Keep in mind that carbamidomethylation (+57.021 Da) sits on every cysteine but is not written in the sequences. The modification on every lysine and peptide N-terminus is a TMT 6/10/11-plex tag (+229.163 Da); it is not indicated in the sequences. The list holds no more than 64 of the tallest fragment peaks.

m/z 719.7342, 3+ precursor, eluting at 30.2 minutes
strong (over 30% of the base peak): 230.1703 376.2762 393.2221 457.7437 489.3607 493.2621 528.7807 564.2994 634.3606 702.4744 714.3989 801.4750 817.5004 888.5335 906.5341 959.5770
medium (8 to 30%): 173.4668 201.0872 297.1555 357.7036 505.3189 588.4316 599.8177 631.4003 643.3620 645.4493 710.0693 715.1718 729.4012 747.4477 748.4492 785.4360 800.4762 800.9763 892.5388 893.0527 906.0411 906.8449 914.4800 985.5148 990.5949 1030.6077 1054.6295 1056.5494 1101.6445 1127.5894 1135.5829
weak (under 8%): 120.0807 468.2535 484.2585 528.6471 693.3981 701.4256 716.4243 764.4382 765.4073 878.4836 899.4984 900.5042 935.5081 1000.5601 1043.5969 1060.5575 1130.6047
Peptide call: AAAAEAAEAAAAAADGGVIK
Estimated probability: 0.99
Modifications: only the fixed ones
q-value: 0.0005
Protein: Cation/H+ exchanger transmembrane domain-containing protein (CHLRE_06g281400v5, A0A2K3DPN9)
Location: 440-459
Labelled peaks:
| m/z | ion |
|---|---|
| 230.1703 | intact tag |
| 376.2762 | y1 |
| 489.3607 | y2 |
| 588.4316 | y3 |
| 643.3620 | b5 |
| 645.4493 | y4 |
| 702.4744 | y5 |
| 714.3989 | b6 |
| 785.4360 | b7 |
| 800.4762 | y6-NH3 |
| 817.5004 | y6 |
| 888.5335 | y7 |
| 914.4800 | b8 |
| 959.5770 | y8 |
| 985.5148 | b9 |
| 1030.6077 | y9 |
| 1056.5494 | b10 |
| 1101.6445 | y10 |
| 1127.5894 | b11 |

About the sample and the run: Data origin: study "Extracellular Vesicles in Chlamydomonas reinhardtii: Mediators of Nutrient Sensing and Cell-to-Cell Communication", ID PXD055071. Species: Chlamydomonas reinhardtii. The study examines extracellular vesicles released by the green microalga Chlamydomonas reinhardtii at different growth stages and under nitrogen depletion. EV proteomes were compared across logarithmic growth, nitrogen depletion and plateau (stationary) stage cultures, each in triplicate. Sample details: material: extracellular vesicles from culture medium. Cleavage enzyme: trypsin. Fragmentation: HCD; instrument: Orbitrap Fusion.